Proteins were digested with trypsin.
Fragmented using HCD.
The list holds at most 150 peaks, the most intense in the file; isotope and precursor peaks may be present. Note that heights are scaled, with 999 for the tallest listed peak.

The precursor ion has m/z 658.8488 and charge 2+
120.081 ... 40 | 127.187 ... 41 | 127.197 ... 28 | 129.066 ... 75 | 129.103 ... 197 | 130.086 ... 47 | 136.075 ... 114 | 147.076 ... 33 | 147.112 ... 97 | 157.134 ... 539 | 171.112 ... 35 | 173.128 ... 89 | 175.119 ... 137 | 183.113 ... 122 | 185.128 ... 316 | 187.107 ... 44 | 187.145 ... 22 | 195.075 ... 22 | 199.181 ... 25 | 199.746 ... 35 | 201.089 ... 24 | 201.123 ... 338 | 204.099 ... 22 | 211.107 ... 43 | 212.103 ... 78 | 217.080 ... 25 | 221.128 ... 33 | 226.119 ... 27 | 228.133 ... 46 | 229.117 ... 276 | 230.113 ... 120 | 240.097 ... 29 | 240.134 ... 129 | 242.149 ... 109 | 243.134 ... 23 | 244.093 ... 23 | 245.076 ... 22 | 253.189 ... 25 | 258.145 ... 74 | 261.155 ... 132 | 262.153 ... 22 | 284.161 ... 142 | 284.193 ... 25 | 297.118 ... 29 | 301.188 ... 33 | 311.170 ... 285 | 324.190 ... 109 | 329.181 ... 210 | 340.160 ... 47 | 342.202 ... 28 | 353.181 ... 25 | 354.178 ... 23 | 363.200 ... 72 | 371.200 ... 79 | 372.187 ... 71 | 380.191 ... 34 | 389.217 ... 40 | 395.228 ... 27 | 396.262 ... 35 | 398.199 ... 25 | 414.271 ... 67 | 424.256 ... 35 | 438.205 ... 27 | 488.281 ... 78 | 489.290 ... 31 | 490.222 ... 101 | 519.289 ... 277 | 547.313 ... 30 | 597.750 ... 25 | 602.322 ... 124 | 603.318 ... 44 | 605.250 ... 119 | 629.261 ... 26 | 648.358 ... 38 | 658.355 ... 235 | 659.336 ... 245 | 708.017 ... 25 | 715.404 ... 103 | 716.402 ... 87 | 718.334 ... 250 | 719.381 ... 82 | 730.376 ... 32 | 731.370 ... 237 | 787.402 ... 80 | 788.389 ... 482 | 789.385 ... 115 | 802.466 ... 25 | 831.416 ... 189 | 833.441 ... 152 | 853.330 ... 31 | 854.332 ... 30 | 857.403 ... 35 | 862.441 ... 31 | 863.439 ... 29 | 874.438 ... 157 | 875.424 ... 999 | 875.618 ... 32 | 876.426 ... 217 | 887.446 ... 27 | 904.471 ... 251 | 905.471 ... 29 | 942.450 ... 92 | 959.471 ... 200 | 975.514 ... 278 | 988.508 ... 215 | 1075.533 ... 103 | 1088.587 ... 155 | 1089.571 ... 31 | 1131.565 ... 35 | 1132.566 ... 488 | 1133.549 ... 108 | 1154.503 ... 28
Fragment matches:
ion	m/z
y(9)+	875.424
a(2)+	157.134
y(12)+	1132.566
y(8)+	788.389
SI internal	201.123
b(2)+	185.128
b(4)-H2O+	311.170
y(5)+	519.289
y(7)+	731.370
y(9)+ isotope	876.426
y(10)+	988.508
b(4)+	329.181
y(1)+	175.119
IGS-H2O internal	240.134
SI-H2O internal	183.113
y(8)+ isotope	789.385
b(3)+	242.149
y(11)+	1075.533
SI-CO internal	173.128
IGS internal	258.145
y(3)+	363.200
IG internal	171.112
b(5)-H2O+	424.256
y(9)-H2O+	857.403
a(4)+	301.188
y(2)+	262.153
Call: AIGSISGPN[+0.9840]GVTSR [firm, 98%]
Modified residues: deamidation on N9 | Backbone bonds with an ion: 10 of 13 | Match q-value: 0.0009 | Observed mass: 1315.683 Da | Residues whose order the peaks leave open: A1-I2, P8-N9, G10-V11